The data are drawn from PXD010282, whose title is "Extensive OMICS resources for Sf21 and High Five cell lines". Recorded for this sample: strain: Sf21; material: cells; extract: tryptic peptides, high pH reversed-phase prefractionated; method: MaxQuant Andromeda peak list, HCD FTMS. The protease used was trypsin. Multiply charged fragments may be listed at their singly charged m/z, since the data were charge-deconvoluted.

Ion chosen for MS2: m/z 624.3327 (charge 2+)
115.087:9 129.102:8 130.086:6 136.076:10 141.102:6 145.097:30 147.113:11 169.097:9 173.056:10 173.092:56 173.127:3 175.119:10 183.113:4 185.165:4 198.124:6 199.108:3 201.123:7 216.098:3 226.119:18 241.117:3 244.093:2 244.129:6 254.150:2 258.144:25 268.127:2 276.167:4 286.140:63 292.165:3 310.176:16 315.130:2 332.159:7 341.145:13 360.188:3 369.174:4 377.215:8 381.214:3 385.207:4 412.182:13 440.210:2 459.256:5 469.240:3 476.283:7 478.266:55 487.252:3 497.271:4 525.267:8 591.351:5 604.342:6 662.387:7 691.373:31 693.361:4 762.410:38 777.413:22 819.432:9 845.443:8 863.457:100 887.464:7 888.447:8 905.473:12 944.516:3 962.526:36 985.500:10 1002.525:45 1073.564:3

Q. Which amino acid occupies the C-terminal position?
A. That is arginine (R).

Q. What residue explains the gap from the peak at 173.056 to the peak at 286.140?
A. The observed gap, 113.084, agrees with the residue mass of leucine or isoleucine (L/I), 113.084.

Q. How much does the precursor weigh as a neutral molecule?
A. 1246.651 Da. Working: subtract the proton mass 1.00728 from the m/z, then multiply by 2.

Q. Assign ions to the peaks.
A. 863.46 is y8+ | 286.14 is b3+ | 173.09 is internal-TA | 762.41 is y7+ | 962.53 is y9+ | 691.37 is y6+ | 145.10 is internal-TA-CO | 258.14 is a3+ | 175.12 is y1+ | 173.06 is b2+ | 377.22 is y3+ | 845.44 is y8-H2O+ | 201.12 is internal-VT | 476.28 is y4+ | 604.34 is y5+ | 459.26 is y4-NH3+ | 385.21 is b4+ | 276.17 is y2+ | 183.11 is internal-VT-H2O | 216.10 is internal-SQ | 944.52 is y9-H2O+ | 173.13 is internal-VT-CO | 360.19 is y3-NH3+ | 268.13 is b3-H2O+

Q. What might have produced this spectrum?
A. DGLVTASQVTTR (prob. 99%)

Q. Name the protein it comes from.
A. Dynamin-like GTPase OPA1, mitochondrial (LOC118276643, A0A9R0E016, Spodoptera frugiperda), residues 527 to 538; the same sequence is also encoded elsewhere (other genes: 1).

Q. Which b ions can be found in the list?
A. b2, b3 and b4.